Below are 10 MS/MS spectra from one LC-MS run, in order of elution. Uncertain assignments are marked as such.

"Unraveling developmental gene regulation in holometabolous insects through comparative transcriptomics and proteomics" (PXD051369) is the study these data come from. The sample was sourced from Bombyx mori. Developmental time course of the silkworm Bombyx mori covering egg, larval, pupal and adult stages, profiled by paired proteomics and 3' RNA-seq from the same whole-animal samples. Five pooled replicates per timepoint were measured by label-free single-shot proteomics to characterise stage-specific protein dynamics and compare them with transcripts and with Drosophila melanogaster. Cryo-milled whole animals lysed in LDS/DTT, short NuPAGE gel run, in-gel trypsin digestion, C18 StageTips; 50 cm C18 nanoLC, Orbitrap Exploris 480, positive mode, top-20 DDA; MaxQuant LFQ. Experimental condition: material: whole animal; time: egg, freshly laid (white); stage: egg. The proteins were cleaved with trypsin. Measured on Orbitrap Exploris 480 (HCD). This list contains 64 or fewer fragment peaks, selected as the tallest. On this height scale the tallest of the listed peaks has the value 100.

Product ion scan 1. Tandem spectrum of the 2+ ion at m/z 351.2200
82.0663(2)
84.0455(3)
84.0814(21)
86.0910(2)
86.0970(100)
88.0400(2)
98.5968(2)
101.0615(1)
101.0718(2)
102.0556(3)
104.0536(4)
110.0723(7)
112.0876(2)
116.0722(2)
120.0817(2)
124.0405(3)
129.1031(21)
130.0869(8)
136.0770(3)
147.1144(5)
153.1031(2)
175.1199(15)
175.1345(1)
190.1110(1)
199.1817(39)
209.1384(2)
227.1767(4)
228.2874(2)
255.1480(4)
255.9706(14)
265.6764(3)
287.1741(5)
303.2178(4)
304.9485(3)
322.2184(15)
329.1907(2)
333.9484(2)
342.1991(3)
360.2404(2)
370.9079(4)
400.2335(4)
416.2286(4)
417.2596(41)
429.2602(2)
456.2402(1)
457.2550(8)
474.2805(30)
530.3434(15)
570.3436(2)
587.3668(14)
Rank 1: unassigned

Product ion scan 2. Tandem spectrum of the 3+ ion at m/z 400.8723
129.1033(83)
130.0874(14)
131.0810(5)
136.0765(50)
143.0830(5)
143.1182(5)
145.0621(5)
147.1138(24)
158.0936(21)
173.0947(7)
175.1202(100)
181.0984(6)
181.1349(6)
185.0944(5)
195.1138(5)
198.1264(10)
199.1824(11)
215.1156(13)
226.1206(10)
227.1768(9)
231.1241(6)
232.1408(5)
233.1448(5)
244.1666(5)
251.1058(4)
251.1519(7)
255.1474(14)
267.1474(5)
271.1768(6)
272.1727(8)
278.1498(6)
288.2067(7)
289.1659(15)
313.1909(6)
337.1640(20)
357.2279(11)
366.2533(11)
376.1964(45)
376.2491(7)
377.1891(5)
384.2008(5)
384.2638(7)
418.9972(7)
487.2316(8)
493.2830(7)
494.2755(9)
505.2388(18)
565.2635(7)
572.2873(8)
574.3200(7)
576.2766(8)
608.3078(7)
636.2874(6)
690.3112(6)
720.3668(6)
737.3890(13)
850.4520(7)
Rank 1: KSPPTNAESGGR
Match confidence: almost certain, 99%
Close rivals: -
Precursor mass error: +4.7 ppm; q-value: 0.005
Peak assignments:
175.1202: y1 +R
232.1408: y2 +G
289.1659: y3 +G
376.1964: y4 +S
505.2388: y5 +E
576.2766: y6 +A
690.3112: y7 +N
313.1909: b3 +KSP
158.0936: y1-NH3
215.1156: y2-NH3
487.2316: y5-H2O
198.1264: b2-H2O
493.2830: b5-H2O
608.3078: b6-NH3

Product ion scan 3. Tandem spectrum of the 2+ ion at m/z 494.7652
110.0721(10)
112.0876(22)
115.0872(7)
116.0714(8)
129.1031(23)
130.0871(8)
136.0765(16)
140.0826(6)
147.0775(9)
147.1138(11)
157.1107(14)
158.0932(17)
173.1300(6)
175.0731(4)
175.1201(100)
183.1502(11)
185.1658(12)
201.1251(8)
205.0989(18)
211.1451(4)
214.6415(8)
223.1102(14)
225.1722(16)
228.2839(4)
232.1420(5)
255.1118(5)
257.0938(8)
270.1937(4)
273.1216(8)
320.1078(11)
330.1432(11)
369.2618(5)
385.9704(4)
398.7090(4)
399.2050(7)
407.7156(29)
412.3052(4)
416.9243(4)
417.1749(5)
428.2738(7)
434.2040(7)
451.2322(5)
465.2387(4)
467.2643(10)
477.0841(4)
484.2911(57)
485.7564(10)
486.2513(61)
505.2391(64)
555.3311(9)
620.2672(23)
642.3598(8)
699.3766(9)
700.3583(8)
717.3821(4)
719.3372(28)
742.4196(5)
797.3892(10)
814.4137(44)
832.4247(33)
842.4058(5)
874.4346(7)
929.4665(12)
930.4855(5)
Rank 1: IRVENSDR
Match confidence: less likely, 30%
Close rivals: -
Peak assignments:
175.1201: y1 +R
620.2672: y5
719.3372: y6 +V
270.1937: b2 +IR
369.2618: b3 +V
699.3766: b6 +ENS
814.4137: b7 +D
157.1107: y1-H2O
158.0932: y1-NH3
273.1216: y2-NH3
797.3892: b7-NH3
485.7564: precursor-H2O 2+
486.2513: precursor-NH3 2+
112.0876: Imm-R-NH3

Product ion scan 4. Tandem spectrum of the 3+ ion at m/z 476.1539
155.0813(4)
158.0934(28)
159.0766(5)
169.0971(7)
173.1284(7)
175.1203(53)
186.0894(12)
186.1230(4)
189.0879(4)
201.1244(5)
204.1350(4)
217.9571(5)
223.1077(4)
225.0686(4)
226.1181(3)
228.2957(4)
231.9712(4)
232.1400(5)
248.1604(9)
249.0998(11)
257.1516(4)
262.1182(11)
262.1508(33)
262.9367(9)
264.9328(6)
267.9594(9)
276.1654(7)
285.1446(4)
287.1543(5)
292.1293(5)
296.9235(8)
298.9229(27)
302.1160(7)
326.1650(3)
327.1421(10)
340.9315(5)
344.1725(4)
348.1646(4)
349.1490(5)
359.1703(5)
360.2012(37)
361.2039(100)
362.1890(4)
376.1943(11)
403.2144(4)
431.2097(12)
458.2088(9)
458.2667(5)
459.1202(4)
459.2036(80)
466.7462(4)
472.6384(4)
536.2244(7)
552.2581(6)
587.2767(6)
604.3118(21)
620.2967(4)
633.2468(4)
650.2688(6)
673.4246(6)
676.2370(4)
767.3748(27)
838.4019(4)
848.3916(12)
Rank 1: unknown

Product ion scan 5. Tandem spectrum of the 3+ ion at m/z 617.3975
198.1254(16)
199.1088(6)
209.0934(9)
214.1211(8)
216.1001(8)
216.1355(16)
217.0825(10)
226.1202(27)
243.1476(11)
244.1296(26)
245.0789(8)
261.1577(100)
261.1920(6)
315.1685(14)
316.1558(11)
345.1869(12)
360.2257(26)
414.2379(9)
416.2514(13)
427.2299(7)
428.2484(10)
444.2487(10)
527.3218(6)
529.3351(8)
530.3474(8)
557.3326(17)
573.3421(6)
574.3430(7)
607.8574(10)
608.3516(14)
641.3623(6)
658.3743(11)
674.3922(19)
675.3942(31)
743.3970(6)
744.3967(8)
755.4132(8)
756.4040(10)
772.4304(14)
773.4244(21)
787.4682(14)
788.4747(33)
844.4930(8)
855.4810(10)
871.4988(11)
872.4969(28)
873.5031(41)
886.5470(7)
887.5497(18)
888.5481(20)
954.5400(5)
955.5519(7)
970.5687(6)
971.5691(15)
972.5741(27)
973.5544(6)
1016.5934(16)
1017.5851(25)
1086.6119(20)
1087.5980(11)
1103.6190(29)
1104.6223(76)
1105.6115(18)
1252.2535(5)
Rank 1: not identified
A peptide near this m/z would explain some peaks: KSEVITNVVNK (2+), giving b2 216.1355, y2 261.1577, y3 360.2257, b4 444.2487, b5 557.3326, b6 658.3743, y7 787.4682

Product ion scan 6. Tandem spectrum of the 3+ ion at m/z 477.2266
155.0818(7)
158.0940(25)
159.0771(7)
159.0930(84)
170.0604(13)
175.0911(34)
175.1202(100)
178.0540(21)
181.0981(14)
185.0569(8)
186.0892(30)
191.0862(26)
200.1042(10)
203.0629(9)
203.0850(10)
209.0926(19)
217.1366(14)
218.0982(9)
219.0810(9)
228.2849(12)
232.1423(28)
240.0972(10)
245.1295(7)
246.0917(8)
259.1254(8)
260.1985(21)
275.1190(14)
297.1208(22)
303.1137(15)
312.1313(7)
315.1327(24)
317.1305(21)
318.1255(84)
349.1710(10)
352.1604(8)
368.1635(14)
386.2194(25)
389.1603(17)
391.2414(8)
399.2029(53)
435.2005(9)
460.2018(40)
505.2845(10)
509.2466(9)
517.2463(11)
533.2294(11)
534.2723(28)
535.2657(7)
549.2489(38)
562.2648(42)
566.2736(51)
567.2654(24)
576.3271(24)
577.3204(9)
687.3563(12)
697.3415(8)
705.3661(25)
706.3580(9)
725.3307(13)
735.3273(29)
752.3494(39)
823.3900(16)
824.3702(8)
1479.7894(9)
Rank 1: no peptide assigned

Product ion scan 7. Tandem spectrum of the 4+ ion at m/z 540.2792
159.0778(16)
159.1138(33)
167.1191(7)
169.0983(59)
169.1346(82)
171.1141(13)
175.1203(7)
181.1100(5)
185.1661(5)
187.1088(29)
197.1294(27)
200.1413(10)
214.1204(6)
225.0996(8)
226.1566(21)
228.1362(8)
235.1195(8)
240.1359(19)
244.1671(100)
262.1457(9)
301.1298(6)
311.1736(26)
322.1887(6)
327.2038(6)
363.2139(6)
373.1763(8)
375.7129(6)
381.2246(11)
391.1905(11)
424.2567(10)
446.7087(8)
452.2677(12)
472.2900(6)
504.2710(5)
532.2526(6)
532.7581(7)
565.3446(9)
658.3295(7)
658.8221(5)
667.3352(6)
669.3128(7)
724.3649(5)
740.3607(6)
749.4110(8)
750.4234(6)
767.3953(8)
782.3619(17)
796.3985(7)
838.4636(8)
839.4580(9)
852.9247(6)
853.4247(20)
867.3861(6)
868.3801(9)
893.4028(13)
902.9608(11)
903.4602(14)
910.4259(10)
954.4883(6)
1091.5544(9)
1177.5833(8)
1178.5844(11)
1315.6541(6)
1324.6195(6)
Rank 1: no confident match

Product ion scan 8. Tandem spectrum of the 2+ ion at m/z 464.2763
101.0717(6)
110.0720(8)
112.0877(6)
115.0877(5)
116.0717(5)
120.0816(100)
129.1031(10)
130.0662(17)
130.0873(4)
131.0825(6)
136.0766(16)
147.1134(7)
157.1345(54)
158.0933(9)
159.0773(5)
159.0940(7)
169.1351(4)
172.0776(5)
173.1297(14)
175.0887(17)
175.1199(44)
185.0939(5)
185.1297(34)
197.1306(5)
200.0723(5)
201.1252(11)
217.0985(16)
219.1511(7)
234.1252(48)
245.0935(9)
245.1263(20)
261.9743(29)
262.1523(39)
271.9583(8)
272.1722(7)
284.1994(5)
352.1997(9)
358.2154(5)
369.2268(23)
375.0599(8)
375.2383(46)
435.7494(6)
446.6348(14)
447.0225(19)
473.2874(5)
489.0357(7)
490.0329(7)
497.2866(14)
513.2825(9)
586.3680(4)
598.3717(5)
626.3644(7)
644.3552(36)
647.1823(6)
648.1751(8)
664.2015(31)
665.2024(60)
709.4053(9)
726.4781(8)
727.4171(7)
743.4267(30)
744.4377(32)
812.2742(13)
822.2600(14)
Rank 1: ALVFQPPR
Match confidence: highly likely, 95%
Close rivals: -
Precursor mass error: +4.6 ppm; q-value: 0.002; Organism: Bombyx mori
Peak assignments:
175.1199: y1 +R
272.1722: y2 +P
369.2268: y3 +P
497.2866: y4 +Q
644.3552: y5 +F
743.4267: y6 +V
185.1297: b2 +AL
284.1994: b3 +V
158.0933: y1-NH3
352.1997: y3-NH3
157.1345: a2
101.0717: Imm-Q
112.0877: Imm-R-NH3
120.0816: Imm-F

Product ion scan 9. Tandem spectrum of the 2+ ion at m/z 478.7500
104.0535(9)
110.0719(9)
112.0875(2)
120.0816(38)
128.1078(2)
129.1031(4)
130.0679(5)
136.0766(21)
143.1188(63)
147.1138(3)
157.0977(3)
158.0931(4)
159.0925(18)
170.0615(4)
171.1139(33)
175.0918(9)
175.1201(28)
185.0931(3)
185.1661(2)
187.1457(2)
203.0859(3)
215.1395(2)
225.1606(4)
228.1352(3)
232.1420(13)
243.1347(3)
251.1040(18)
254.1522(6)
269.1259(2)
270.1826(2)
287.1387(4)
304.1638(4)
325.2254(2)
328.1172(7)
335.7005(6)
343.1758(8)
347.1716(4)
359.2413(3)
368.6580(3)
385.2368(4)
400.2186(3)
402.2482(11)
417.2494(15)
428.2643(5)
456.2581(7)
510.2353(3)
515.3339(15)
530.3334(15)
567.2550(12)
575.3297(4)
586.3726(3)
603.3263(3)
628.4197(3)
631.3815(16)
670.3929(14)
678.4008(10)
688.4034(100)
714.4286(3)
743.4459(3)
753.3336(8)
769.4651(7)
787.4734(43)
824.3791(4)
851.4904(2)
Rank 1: DYYINIR
Match confidence: about even, 60%
Close rivals: -
Peak assignments:
175.1201: y1 +R
402.2482: y3 +NI
515.3339: y4 +I
678.4008: y5 +Y
158.0931: y1-NH3
251.1040: a2
112.0875: Imm-R-NH3
136.0766: Imm-Y
Likely co-fragmented peptide: RGELFFYM(ox)HQQVIAR (4+), giving y3 359.2413, b4 456.2581, b5 603.3263, y6 714.4286, y7 851.4904

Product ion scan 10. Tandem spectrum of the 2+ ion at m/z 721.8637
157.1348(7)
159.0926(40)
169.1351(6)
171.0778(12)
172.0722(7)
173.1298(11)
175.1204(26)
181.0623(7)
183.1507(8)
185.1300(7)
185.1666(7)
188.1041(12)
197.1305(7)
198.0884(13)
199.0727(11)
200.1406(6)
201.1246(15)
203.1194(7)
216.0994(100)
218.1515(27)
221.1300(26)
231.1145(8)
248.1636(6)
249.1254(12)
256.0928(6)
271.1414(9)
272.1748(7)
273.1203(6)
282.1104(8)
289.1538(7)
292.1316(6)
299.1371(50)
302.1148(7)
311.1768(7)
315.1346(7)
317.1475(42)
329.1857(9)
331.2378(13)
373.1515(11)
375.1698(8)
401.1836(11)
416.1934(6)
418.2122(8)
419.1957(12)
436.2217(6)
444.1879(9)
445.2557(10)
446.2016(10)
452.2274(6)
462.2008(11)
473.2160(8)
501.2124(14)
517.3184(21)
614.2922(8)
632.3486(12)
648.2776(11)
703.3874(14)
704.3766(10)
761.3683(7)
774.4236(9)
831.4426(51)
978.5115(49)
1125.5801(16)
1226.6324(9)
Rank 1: no peptide assigned